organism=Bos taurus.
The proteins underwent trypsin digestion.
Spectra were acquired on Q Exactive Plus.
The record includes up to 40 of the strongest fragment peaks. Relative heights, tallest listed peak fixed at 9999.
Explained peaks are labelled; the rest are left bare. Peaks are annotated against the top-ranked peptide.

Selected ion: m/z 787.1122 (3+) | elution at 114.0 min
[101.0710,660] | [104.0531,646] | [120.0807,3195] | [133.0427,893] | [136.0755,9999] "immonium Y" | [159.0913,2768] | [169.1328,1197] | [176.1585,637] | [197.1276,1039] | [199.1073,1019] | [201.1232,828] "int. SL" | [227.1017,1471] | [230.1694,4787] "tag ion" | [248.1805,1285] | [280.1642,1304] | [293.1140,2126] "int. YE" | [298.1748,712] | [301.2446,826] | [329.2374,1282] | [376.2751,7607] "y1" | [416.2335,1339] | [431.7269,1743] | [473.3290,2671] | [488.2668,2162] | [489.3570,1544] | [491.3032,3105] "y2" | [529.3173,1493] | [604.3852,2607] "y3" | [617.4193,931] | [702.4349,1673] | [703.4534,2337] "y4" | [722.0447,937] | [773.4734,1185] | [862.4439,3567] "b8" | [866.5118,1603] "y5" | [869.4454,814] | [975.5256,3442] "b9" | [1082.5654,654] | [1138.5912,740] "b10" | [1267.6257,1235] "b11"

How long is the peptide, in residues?
18 residues long.

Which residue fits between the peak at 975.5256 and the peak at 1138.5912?
Observed difference: 163.0656. Matching residue: tyrosine (Y). Residue mass: 163.0633.

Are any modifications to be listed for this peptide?
Yes, it is modified: a TMT 6/10/11-plex tag on the N-terminus and a TMT 6/10/11-plex tag on K18.

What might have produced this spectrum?
1. [TMT6plex]-SSSGSLGGLYELIYVLDK[TMT6plex] (0.99)

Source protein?
Complement component C9 (C9, Q3MHN2), residues 352 to 369.